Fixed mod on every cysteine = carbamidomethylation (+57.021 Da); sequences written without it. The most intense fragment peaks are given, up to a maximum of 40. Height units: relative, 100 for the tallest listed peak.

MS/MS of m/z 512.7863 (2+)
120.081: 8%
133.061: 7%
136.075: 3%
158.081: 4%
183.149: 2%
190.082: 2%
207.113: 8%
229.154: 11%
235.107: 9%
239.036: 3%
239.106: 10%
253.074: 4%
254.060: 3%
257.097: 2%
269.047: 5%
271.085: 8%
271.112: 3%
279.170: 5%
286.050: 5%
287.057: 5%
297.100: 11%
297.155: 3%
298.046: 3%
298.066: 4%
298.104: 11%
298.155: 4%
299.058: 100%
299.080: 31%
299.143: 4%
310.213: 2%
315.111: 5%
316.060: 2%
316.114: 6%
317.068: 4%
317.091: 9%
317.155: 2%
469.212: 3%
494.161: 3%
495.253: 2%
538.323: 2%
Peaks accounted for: y1 +N (133.061), y2 +G (190.082), b3 +LPV (310.213), b5 +ID (538.323), a2 (183.149)
ID: LPVIDPISGN - moderate

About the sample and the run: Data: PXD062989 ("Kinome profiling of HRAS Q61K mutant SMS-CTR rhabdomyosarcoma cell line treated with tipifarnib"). Organism(s): Homo sapiens. Cell lysates (1 mg protein) enriched on multiplexed kinase inhibitor beads, eluted, reduced/alkylated, trypsin digested, C18 desalted; 120-min nanoLC gradient on 25 cm EASY-Spray C18, Orbitrap Exploris 480 DDA HCD. Experimental condition: strain: SMS-CTR; material: rhabdomyosarcoma cell line; genotype: HRAS Q61K mutant; extract: multiplexed kinase inhibitor bead enrichment. Cleavage enzyme: trypsin. Fragment ions were generated by HCD.